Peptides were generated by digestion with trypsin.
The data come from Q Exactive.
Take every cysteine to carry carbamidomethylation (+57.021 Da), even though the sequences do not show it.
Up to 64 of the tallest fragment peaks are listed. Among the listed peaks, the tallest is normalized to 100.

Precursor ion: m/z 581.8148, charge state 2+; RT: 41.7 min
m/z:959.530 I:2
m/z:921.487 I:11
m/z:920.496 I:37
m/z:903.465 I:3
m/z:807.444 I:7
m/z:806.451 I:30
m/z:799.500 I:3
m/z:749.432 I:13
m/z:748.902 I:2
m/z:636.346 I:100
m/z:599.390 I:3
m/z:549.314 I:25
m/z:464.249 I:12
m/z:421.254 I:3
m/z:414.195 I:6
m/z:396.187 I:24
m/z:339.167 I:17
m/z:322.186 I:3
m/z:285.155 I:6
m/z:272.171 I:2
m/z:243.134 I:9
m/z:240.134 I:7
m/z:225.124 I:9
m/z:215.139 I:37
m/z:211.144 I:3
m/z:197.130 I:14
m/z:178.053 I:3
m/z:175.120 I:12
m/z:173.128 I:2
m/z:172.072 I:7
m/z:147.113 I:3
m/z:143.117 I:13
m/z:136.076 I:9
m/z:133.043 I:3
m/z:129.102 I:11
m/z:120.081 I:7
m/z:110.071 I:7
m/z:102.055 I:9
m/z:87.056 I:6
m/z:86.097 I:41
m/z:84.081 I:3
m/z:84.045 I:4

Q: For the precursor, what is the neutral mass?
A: Mass (neutral) 1161.615 Da, computed as (m/z − 1.00728) × 2.

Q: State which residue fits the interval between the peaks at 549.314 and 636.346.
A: The interval measures 87.032 and matches serine (S), residue mass 87.032.

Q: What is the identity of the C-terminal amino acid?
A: Arginine (R)

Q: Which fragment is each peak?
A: 175.120 [y1] | 322.186 [y2] | 421.254 [y3] | 549.314 [y5] | 636.346 [y6] | 749.432 [y7] | 806.451 [y8] | 920.496 [y9] | 243.134 [b2] | 414.195 [b4] | 903.465 [y9-NH3] | 225.124 [b2-H2O] | 339.167 [b3-H2O] | 396.187 [b4-H2O] | 102.055 [a1] | 215.139 [a2] | 172.072 [internal NG] | 285.155 [internal LNG] | 84.045 [immonium E-H2O] | 86.097 [immonium L/I] | 87.056 [immonium N] | 120.081 [immonium F]

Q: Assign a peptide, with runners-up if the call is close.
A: ELNGISGAVFR, 99%

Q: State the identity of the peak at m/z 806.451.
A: The ion y8 gives the peak at m/z 806.451; it corresponds to the last 8 residues (GISGAVFR), charge 1+.

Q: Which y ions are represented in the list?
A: y1, y2, y3, y5, y6, y7, y8 and y9.